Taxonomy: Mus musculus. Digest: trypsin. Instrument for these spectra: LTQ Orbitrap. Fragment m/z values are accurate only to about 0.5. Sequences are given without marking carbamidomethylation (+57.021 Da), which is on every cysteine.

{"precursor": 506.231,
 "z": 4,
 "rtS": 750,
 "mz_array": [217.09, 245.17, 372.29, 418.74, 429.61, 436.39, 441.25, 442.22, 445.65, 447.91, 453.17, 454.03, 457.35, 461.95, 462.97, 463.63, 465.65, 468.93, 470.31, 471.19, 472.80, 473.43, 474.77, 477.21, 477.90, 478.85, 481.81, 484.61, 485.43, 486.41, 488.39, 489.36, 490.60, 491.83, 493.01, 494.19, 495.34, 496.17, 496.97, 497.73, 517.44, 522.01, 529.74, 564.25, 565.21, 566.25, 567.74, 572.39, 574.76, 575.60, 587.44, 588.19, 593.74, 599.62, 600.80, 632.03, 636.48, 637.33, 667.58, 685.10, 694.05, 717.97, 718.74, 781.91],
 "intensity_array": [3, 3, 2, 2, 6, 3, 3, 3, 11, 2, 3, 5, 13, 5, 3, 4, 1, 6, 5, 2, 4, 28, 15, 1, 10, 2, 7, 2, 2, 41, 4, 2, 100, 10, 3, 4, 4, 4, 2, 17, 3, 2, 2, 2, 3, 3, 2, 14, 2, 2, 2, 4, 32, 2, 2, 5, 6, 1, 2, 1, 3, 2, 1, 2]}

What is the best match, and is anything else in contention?
DESKKTANDM(ox)IHAENM(ox)R, firm

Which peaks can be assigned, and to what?
486.41 (b9-18^2) | 593.74 (y15^3) | 445.65 (y11^3) | 588.19 (b5) | 565.21 (y4) | 245.17 (b2) | 442.22 (b4-18) | 517.44 (y8^2) | 217.09 (a2)